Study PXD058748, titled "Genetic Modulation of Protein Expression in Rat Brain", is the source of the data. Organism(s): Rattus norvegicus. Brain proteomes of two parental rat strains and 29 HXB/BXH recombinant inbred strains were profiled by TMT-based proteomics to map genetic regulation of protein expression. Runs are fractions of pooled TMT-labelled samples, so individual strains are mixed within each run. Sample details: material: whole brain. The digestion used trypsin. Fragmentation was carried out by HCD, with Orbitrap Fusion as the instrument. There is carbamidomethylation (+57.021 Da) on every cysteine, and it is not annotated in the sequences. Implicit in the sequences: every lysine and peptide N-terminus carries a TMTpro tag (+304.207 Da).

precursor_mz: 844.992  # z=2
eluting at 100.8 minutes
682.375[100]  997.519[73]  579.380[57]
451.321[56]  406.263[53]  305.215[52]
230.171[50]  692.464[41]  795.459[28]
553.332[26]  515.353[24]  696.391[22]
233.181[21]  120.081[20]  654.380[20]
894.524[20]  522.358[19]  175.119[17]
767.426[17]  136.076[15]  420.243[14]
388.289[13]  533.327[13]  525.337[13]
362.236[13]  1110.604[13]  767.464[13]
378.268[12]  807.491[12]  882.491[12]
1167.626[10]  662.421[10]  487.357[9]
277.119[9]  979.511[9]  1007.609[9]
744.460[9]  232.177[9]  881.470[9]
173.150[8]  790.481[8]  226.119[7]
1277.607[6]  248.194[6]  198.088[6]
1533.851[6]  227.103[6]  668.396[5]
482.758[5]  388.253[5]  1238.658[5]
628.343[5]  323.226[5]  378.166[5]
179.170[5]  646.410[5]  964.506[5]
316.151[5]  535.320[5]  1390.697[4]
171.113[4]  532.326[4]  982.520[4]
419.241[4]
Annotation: F immonium (120.081); internal IG (171.113); internal FE (277.119); intact tag (305.215); internal ISD (316.151); a1 (378.268); b1 (406.263); y1 (451.321); y2 (522.358); a2 (525.337); b2-H2O (535.320); b2 (553.332); y3 (579.380); a3 (654.380); b3 (682.375); y4 (692.464); a4 (767.464); b4 (795.459); y5 (807.491); b5 (882.491); y6 (894.524); b6-H2O (979.511); b6 (997.519); y7 (1007.609); b7 (1110.604); b8 (1167.626); b9 (1238.658)
Shortlist: {"TFEISDIGAK": "99%"}
PTMs: only the fixed ones; Theoretical neutral mass: 1687.9642 Da; Share of listed intensity explained: 65%; Bonds covered: 9 of 9; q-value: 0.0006; Protein's organism: Rattus norvegicus; Precursor neutral mass: 1687.969 Da; Residues whose order the peaks leave open: none
Probable second peptide in the scan: DLYANTVLSGGTTM(+15.99)YPGIADR [z=3] - y1 (175.119); b2 (533.327); y6 (628.343); b3 (696.391); b4 (767.426); b5 (881.470); b6 (982.520)